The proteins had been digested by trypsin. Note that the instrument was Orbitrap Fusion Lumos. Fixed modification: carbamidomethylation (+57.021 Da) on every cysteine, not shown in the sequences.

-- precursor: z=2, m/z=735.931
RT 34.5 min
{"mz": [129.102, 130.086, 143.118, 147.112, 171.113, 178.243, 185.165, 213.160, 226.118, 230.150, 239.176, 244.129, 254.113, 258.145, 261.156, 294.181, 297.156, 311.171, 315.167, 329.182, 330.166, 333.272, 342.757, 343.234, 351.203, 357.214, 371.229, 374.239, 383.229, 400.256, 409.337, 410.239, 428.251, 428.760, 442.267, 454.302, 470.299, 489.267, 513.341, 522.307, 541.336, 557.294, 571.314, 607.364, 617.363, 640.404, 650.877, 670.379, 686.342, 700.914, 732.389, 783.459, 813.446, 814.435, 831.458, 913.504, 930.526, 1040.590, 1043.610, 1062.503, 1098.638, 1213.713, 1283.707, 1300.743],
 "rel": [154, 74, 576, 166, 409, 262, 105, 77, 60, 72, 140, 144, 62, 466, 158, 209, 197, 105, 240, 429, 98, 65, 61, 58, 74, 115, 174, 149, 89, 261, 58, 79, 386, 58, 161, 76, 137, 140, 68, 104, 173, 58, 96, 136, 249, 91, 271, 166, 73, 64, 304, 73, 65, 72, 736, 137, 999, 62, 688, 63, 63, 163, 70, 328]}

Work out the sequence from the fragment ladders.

Neutral mass 1469.847 Da (precursor m/z 735.931, 2+).

y ladder, starting at 19.018 for water plus a proton, read from the C-terminus:
y1 147.112: +128.094 = K
y2 261.156: +114.044 = N
y3 374.239: +113.083 = L/I
y4 489.267: +115.028 = D
y5 617.363: +128.096 = K
y6 732.389: +115.026 = D
y7 831.458: +99.069 = V
y8 930.526: +99.068 = V
y9 1043.610: +113.084 = L/I
y11 1213.713: +170.103 = a gap that may be A + V, or G + L/I (this step gives no order)
y12 1300.743: +87.030 = S
Whole peptide (MH+) minus the last y ion: 170.11 = a gap that may be A + V, or G + L/I (this step gives no order)

b ladder as read from the N-terminus, with a proton (1.007) as the base:
b2 171.113: +170.106 = a gap that may be A + V, or G + L/I (this step gives no order)
b3 258.145: +87.032 = S
b4 315.167: +57.022 = G
b5 428.251: +113.084 = L/I
b6 541.336: +113.085 = L/I
b7 640.404: +99.068 = V

Sequence with mass gaps: {170.106}SGLLVVDKDLNK. Each L may be isoleucine.

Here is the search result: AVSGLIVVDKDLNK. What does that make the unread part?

AV weighs 170.106, for the gap of 170.106.
Its calculated mass is 1469.845 Da, and the precursor gives 1469.847.

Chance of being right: 99%
Peak annotations:
129.102	y1-H2O
130.086	y1-NH3
143.118	a2
147.112	y1
171.113	b2
185.165	internal-IV-CO
213.160	internal-IV
230.150	a3
244.129	y2-NH3
258.145	b3
261.156	y2
297.156	b4-H2O
315.167	b4
357.214	y3-NH3
371.229	internal-SGLI
374.239	y3
400.256	a5
410.239	b5-H2O
428.251	b5
442.267	internal-VVDK
489.267	y4
513.341	a6
522.307	y9^2+
541.336	b6
607.364	y11^2+
617.363	y5
640.404	b7
650.877	y12^2+
732.389	y6
813.446	y7-H2O
814.435	y7-NH3
831.458	y7
913.504	y8-NH3
930.526	y8
1043.610	y9
1213.713	y11
1300.743	y12